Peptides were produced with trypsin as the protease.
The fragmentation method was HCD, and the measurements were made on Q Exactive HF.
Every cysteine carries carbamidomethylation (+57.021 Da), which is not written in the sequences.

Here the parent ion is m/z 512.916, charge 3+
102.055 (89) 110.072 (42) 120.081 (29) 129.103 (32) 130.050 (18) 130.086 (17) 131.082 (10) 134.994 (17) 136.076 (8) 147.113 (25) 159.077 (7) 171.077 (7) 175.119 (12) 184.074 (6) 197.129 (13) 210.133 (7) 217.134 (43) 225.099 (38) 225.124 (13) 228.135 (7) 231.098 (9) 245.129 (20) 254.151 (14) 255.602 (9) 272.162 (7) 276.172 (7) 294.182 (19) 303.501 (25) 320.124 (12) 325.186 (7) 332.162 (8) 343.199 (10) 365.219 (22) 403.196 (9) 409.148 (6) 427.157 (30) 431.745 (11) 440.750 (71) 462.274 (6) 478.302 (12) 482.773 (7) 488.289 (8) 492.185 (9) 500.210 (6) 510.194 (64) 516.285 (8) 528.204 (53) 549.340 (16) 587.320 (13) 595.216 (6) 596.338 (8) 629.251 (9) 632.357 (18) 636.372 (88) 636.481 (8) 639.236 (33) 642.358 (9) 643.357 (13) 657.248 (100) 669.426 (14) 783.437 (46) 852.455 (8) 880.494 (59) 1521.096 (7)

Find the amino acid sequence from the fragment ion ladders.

Precursor m/z = 512.916, charge = 3+, neutral mass = 1535.726 Da.

y ladder (C-terminus first), start = water + proton (19.018):
y1 147.113: +128.095 = K
y2 294.182: +147.069 = F
y3 365.219: +71.037 = A
y4 478.302: +113.083 = L/I
y5 549.340: +71.038 = A
y6 636.372: +87.032 = S
y7 783.437: +147.065 = F
y8 880.494: +97.057 = P
How far from the last y ion to MH+? 656.24 = an unresolved gap

The b ladder begins at 1.007 (a proton) and is read from the N-terminus:
b2 225.099: +224.092 = a gap that fits H + S (order open)
b4 427.157: +202.058 = a gap that fits A + M, or D + S (order open)
b5 528.204: +101.047 = T
b6 657.248: +129.044 = E

These steps get as far as <224.092><202.058>TEPFSALAFK, leaving the gaps open. Each L may be isoleucine.

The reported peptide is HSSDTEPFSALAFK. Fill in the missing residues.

224.092 = HS (calculated 224.091)
202.058 = SD (calculated 202.059)
The peptide's calculated mass is 1535.726 Da.

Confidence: firm
Annotated peaks: 657.248 is b6 | 102.055 is imm E | 636.372 is y6 | 440.750 is y8++ | 510.194 is b5-H2O | 880.494 is y8 | 528.204 is b5 | 783.437 is y7 | 217.134 is internal PF-CO | 110.072 is imm H | 225.099 is b2 | 639.236 is b6-H2O | 129.103 is y1-H2O | 427.157 is b4 | 120.081 is imm F | 147.113 is y1 | 365.219 is y3 | 245.129 is internal PF | 294.182 is y2 | 130.086 is y1-NH3 | 549.340 is y5 | 254.151 is internal SAL-H2O | 587.320 is internal PFSALA | 320.124 is b6-H2O++ | 478.302 is y4 | 431.745 is y8-H2O++ | 343.199 is internal SALA | 131.082 is internal SA-CO | 629.251 is a6 | 231.098 is internal TE | 403.196 is internal PFSA | 255.602 is b5-H2O++ | 332.162 is internal PFS | 516.285 is internal PFSAL | 272.162 is internal SAL | 159.077 is internal SA | 276.172 is y2-H2O | 409.148 is b4-H2O | 500.210 is a5